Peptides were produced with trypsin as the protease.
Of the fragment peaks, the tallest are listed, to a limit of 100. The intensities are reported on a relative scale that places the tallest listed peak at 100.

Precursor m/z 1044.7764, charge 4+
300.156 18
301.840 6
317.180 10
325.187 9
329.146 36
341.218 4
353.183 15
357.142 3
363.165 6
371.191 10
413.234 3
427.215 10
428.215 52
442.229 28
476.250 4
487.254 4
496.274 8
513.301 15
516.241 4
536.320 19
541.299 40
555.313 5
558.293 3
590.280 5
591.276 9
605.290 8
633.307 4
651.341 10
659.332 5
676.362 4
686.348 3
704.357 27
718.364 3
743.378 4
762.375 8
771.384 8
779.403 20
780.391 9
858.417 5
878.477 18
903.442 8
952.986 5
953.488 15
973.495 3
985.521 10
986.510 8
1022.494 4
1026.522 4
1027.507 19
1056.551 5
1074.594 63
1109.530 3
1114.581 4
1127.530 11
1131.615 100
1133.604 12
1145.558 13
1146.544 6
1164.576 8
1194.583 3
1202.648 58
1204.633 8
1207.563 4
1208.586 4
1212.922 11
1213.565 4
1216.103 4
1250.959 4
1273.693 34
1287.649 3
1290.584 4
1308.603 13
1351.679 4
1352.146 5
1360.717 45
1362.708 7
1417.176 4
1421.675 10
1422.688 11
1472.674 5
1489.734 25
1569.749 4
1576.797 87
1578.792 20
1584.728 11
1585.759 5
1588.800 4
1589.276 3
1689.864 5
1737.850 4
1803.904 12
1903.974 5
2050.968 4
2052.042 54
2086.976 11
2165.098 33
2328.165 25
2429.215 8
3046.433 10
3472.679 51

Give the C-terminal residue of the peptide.
K = lysine.

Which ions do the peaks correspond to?
y4: 536.32
y5 +D: 651.34
y6 +Q: 779.40
y7 +V: 878.48
y9 +PV: 1074.59
y10 +G: 1131.62
y11 +A: 1202.65
y12 +A: 1273.69
y13 +S: 1360.72
y15 +SE: 1576.80
y16 +I: 1689.86
y17 +N: 1803.90
y18++ +T: 952.99
y19 +F: 2052.04
y19++: 1026.52
y20 +I: 2165.10
y21 +Y: 2328.17
y21++: 1164.58
y22 +T: 2429.22
y24++ +SW: 1351.68
y26+++ +SE: 973.50
y31: 3472.68
b3 +VAE: 300.16
b4 +Q: 428.22
b5 +I: 541.30
b6 +Y: 704.36
y6-NH3: 762.38
y10-NH3: 1114.58
y15-NH3++: 780.39
b6-H2O: 686.35
a5: 513.30
a6: 676.36
int. AGPV: 325.19
int. AEQ: 329.15
int. EQI-H2O: 353.18
int. FTN: 363.17
int. EQI: 371.19
int. PTVE: 427.22
int. AEQI: 442.23
int. IFTN: 476.25
int. PTVEK: 555.31

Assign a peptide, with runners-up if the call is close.
- VAEQIYPTVEKSESWTYIFTNISESAAGPVVQDFNKK (prob. 0.99)